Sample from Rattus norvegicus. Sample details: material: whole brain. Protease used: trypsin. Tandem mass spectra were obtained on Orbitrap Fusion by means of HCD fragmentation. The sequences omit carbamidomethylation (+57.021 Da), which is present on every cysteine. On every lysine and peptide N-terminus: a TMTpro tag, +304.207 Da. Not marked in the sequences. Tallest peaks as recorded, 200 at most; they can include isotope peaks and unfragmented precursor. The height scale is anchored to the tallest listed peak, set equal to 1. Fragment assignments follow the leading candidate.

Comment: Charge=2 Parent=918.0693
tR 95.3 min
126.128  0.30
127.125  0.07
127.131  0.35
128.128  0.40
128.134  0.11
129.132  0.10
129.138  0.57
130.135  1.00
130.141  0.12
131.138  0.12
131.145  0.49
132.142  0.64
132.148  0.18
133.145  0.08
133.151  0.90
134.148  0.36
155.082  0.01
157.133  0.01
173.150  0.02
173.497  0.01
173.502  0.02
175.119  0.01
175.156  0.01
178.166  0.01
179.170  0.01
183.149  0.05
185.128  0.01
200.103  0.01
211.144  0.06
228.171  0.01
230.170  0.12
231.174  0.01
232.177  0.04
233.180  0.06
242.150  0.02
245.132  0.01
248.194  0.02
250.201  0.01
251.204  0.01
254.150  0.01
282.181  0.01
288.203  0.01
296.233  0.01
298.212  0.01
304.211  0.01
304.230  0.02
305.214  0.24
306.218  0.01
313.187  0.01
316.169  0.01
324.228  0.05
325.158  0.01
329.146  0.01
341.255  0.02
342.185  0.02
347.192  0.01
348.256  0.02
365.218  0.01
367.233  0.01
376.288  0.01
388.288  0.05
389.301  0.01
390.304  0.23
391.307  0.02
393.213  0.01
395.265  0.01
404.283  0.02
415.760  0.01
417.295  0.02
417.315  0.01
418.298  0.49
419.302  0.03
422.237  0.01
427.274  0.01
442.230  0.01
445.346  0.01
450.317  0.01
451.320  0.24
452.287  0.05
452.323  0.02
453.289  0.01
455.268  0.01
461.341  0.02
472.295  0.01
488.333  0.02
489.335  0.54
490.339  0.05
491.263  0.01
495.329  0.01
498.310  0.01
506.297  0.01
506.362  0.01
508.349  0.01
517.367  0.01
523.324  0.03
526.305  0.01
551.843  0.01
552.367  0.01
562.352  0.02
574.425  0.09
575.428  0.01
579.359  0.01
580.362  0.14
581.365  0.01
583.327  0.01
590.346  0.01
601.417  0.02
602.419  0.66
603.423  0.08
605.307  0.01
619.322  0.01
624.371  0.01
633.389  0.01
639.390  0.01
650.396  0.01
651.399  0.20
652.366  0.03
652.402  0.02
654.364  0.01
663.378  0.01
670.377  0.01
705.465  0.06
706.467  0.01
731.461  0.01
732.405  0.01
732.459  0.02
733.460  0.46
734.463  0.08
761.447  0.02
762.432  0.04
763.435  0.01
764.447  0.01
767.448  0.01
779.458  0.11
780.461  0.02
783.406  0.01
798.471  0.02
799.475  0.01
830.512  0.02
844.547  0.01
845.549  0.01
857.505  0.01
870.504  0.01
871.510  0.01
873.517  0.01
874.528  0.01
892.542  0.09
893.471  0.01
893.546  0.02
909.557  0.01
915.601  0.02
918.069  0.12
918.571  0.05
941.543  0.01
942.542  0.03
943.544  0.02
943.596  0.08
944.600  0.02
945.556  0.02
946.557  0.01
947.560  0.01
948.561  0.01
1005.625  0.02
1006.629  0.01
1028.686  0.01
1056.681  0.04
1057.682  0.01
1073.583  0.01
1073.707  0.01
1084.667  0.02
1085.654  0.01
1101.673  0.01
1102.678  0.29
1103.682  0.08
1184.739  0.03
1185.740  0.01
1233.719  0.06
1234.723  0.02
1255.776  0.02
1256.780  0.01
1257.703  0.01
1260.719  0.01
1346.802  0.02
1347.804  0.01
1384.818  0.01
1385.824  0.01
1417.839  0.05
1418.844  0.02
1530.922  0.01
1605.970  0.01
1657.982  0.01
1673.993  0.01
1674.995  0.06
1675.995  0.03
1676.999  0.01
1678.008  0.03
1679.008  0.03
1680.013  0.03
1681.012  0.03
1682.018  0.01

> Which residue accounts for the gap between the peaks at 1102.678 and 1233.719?
The step is 131.041; methionine (M) has residue mass 131.040 and matches it.

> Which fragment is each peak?
451.320 (y1) | 580.362 (y2) | 651.399 (y3) | 779.458 (y4) | 892.542 (y5) | 1005.625 (y6) | 1102.678 (y7) | 551.843 (y7++) | 1233.719 (y8) | 1346.802 (y9) | 1417.839 (y10) | 418.298 (b1) | 489.335 (b2) | 602.419 (b3) | 733.460 (b4) | 830.512 (b5) | 943.596 (b6) | 1056.681 (b7) | 1184.739 (b8) | 1255.776 (b9) | 1384.818 (b10) | 562.352 (y2-H2O) | 633.389 (y3-H2O) | 761.447 (y4-H2O) | 762.432 (y4-NH3) | 1084.667 (y7-H2O) | 1085.654 (y7-NH3) | 390.304 (a1) | 461.341 (a2) | 574.425 (a3) | 705.465 (a4) | 915.601 (a6) | 1028.686 (a7) | 909.557 (parent-NH3++) | 918.069 (parent++) | 157.133 (int. AL-CO) | 183.149 (int. PL-CO) | 185.128 (int. AL) | 200.103 (int. QA) | 211.144 (int. PL) | 242.150 (int. LQ) | 245.132 (int. LM) | 313.187 (int. LQA) | 316.169 (int. ALM) | 324.228 (int. PLL) | 329.146 (int. QAE) | 342.185 (int. LMP) | 442.230 (int. LQAE) | 452.287 (int. PLLQ) | 455.268 (int. LMPL) | 523.324 (int. PLLQA) | 652.366 (int. PLLQAE) | 305.214 (cleaved tag) | 126.128 (reporter ion) | 127.125 (reporter ion) | 127.131 (reporter ion) | 128.128 (reporter ion) | 128.134 (reporter ion) | 129.132 (reporter ion) | 129.138 (reporter ion) | 130.135 (reporter ion) | 130.141 (reporter ion) | 131.138 (reporter ion) | 131.145 (reporter ion) | 132.142 (reporter ion) | 132.148 (reporter ion) | 133.145 (reporter ion) | 133.151 (reporter ion) | 134.148 (reporter ion) | 306.218 (cleaved tag iso1) | 391.307 (a1 iso1) | 419.302 (b1 iso1) | 452.323 (y1 iso1) | 453.289 (int. PLLQ iso1) | 490.339 (b2 iso1) | 575.428 (a3 iso1) | 581.365 (y2 iso1) | 603.423 (b3 iso1) | 652.402 (y3 iso1) | 706.467 (a4 iso1) | 734.463 (b4 iso1) | 763.435 (y4-NH3 iso1) | 780.461 (y4 iso1) | 893.546 (y5 iso1) | 918.571 (parent++ iso1) | 944.600 (b6 iso1) | 1006.629 (y6 iso1) | 1057.682 (b7 iso1) | 1103.682 (y7 iso1) | 1185.740 (b8 iso1) | 1234.723 (y8 iso1) | 1256.780 (b9 iso1) | 1347.804 (y9 iso1) | 1385.824 (b10 iso1) | 1418.844 (y10 iso1)

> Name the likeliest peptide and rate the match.
IALMPLLQAEK
Estimated confidence: confident, 99%

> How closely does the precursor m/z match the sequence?
theoretical_mz=918.0696; error=-0.4 ppm.

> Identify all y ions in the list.
y1, y2, y3, y4, y5, y6, y7, y8, y9 and y10.

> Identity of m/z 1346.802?
It is y9 at m/z 1346.802: the last 9 residues (LMPLLQAEK), charge 1+.